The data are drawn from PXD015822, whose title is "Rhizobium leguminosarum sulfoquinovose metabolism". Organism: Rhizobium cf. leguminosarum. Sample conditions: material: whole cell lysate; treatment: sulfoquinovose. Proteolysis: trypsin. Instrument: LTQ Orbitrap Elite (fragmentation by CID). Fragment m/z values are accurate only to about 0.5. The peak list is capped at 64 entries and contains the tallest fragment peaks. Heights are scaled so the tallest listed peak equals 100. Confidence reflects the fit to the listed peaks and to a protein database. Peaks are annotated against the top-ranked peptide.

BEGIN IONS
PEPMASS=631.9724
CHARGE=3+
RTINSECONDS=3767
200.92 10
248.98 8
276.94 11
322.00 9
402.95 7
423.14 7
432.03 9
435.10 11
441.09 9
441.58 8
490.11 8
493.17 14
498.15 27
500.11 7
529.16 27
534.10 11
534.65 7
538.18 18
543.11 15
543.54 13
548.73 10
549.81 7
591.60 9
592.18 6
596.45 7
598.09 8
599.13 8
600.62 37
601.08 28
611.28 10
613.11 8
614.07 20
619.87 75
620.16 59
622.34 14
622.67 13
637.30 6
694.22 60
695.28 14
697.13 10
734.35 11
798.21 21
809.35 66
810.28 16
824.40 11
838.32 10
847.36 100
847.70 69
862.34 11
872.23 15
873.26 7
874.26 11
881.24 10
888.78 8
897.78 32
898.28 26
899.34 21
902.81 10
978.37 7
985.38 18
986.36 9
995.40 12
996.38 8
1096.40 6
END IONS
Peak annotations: 423.14 = y3 +YIK, 538.18 = y4 +D, 637.30 = y5 +V, 694.22 = y6 +G, 809.35 = y7 +D, 995.40 = y8 +W, 498.15 = y8++, 1096.40 = y9 +T, 548.73 = y9++, 847.36 = y14++, 897.78 = y15++ +T, 200.92 = b2 +VT, 598.09 = b5 +MEH, 697.13 = b6 +V, 798.21 = b7 +T, 543.11 = b9++ +TW, 600.62 = b10++ +D, 874.26 = b15++, 978.37 = y8-NH3, 441.09 = b8-H2O++, 620.16 = b11-H2O++ or y5-NH3, 695.28 = y6 isotope, 810.28 = y7 isotope, 996.38 = y8 isotope
Proposed peptides:
* VTMEHVTTWDGVDYIK: 0.99
Mods: none
Elemental formula: C85H128N20O27S
Theoretical neutral mass: 1892.8978 Da
Precursor error: -1.3 ppm
Bond coverage: 12 of 15
From protein: Dihydroorotase (pyrC, A0A7Y2W8X3)
Measured neutral mass: 1892.895 Da